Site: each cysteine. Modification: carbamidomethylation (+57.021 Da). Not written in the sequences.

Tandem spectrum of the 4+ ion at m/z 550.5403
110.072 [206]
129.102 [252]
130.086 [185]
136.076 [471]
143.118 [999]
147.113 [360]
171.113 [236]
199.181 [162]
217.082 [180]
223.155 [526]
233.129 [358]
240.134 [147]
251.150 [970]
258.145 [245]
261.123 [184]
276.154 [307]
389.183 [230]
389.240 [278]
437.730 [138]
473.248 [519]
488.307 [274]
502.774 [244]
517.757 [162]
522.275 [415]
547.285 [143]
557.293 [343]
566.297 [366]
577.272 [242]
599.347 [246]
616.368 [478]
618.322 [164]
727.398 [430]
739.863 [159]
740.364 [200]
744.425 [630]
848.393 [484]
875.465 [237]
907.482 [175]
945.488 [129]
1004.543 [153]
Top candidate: LGHVVM[Oxidation]GNNAVSPYQQVIEK 90%
Modified residues: oxidation on M6; Molecular formula: C96H155N27O30S; Monoisotopic mass: 2198.1154 Da; Precursor mass error: +7.6 ppm; Taxon: Homo sapiens; Neutral mass: 2198.132 Da; Residues whose order the peaks leave open: L1-G2, H3-S12
Ion assignments:
* 110.07 = imm. H
* 129.10 = y(1)-H2O
* 130.09 = y(1)-NH3
* 136.08 = imm. Y
* 143.12 = a(2)
* 147.11 = y(1)
* 171.11 = b(2)
* 233.13 = int. PY-CO
* 258.15 = y(2)-H2O
* 261.12 = int. PY
* 276.15 = y(2)
* 389.18 = int. PYQ
* 389.24 = y(3)
* 488.31 = y(4)
* 502.77 = y(8)++
* 599.35 = y(5)-NH3
* 616.37 = y(5)
* 727.40 = y(6)-NH3
* 744.43 = y(6)
* 907.48 = y(7)
* 945.49 = b(10)-CH4SO
* 1004.54 = y(8)

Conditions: organism=Homo sapiens. Peptides were produced with trypsin as the protease. Fragmentation: HCD.